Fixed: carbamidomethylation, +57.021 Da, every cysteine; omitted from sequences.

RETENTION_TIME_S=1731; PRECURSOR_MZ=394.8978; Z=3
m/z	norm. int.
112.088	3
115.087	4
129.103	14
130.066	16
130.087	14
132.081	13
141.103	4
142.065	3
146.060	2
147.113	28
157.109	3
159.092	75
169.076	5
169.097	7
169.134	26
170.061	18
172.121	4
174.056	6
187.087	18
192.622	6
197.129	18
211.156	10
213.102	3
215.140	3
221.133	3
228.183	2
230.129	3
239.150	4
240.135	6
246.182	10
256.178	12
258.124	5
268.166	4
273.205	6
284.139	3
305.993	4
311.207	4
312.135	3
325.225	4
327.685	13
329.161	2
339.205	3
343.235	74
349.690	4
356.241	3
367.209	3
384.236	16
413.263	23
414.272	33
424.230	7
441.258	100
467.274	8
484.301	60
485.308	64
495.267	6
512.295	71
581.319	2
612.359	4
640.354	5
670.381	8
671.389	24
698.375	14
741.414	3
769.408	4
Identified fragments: 112.088 R-17 immonium, 129.103 y_1-18, 130.087 y_1-17, 141.103 int AP-28, 147.113 y_1, 159.092 W immonium, 169.097 int AP, 169.134 int PV-28, 172.121 y_3^2+, 192.622 b_3^2+, 197.129 int PV, 221.133 b_4^2+, 228.183 a_2, 230.129 int AW-28, 239.150 b_2-17, 240.135 int AAP, 246.182 y_2, 256.178 b_2, 258.124 int AW, 268.166 int APV, 325.225 y_3-18, 327.685 y_6-17^2+, 329.161 int AWA, 339.205 int AAPV, 343.235 y_3, 349.690 b_6^2+, 356.241 a_3, 367.209 b_3-17, 384.236 b_3, 413.263 a_4, 414.272 y_4, 424.230 b_4-17, 441.258 b_4, 484.301 a_5, 485.308 y_5, 495.267 b_5-17, 512.295 b_5, 670.381 a_6, 671.389 y_6, 698.375 b_6, 741.414 a_7, 769.408 b_7
Rank 1: RVQGAWAAPVK 0.99
Matched intensity: 85%; Cleavages seen: 9 of 10; Source protein: Alpha-ketoglutarate-dependent dioxygenase alkB homolog 3 (ALKBH3, Q96Q83); Protein positions: 9-19; Species: Homo sapiens; Observed mass: 1181.672 Da; Residues whose order the peaks leave open: R1-V2

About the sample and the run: Taxonomy: Homo sapiens. The peptide ions were fragmented by HCD.